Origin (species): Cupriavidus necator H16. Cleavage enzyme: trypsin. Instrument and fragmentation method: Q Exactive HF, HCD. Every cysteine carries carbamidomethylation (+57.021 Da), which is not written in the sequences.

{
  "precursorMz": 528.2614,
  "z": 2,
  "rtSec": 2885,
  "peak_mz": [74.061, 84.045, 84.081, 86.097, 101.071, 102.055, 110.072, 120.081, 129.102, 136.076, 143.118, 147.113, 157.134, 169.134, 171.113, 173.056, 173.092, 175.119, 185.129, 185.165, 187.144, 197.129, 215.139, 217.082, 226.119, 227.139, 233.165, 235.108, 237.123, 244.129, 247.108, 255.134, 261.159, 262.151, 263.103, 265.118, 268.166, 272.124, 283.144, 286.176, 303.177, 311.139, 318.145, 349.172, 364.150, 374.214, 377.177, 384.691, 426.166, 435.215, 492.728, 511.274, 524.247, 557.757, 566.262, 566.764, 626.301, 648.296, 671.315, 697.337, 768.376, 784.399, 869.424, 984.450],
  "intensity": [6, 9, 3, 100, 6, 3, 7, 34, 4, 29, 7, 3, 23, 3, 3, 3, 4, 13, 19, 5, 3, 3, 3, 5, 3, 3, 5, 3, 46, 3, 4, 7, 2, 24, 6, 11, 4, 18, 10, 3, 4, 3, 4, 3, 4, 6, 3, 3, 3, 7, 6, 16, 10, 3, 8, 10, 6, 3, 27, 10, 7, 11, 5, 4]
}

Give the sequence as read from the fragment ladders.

Charge 2+ and m/z 528.2614 put the neutral mass of the precursor at 1054.508 Da.

y ladder, read from the C-terminal end, beginning with water plus a proton (19.018):
y1 175.119: +156.101 = R
y2 262.151: +87.032 = S
y3 377.177: +115.026 = D
y4 524.247: +147.070 = F
y5 671.315: +147.068 = F
y6 784.399: +113.084 = L/I
From the last y ion up to MH+: 271.12 = a gap consistent with D + R

b fragments, read from the N-terminus, starting with one proton (1.007):
b2 173.056: +172.049 = a gap consistent with D + G
b3 272.124: +99.068 = V

These singly charged ions give only part of the sequence: <gap 172.049>VLFFDSR. Read L as L or I.

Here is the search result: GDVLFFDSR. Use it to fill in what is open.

The gap of 172.049 is GD, calculated 172.048.
The whole peptide comes to 1054.508 Da, against 1054.508 measured.

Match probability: 99%
Fragment annotation: 86.097 (imm. L/I) | 120.081 (imm. F) | 173.056 (b2) | 175.119 (y1) | 233.165 (int LF-CO) | 235.108 (int FD-CO) | 244.129 (a3) | 261.159 (int LF) | 262.151 (y2) | 263.103 (int FD) | 272.124 (b3) | 377.177 (y3) | 524.247 (y4) | 671.315 (y5) | 784.399 (y6)